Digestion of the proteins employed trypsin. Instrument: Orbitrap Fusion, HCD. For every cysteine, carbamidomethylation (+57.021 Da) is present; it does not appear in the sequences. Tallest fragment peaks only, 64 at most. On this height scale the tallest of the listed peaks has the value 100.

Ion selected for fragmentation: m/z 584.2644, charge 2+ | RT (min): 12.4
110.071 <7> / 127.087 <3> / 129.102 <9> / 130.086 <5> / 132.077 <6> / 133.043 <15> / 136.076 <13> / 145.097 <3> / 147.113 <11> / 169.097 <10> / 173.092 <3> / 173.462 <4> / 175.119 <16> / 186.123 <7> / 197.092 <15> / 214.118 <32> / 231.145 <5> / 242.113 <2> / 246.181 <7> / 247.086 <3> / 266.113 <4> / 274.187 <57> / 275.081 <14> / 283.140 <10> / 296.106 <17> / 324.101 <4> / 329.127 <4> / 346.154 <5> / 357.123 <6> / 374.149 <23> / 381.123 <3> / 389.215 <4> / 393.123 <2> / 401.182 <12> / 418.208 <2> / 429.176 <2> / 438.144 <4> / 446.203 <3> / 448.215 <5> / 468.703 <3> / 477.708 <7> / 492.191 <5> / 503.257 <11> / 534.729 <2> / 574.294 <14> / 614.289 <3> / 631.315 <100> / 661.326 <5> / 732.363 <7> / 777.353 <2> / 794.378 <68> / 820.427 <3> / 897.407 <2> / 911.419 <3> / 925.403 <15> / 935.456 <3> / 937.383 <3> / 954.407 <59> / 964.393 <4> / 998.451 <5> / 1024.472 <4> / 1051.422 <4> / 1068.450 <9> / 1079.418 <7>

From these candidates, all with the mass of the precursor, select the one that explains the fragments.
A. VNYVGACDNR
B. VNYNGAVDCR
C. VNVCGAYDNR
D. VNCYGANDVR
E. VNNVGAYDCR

Option D.

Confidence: 99%
Interpreted peaks:
133.04 → imm(C(cam))
136.08 → imm(Y)
175.12 → y1
186.12 → a2
197.09 → b2-NH3
214.12 → b2
247.09 → internal NC-CO
274.19 → y2
275.08 → internal NC
296.11 → internal CY-CO
324.10 → internal CY
346.15 → a3
357.12 → b3-NH3
374.15 → b3
381.12 → internal CYG
389.22 → y3
438.14 → internal NCY
468.70 → y8-H2O++
477.71 → y8++
503.26 → y4
534.73 → y9++
574.29 → y5
614.29 → y6-NH3
631.32 → y6
777.35 → y7-NH3
794.38 → y7
937.38 → y8-NH3
954.41 → y8
1051.42 → y9-NH3
1068.45 → y9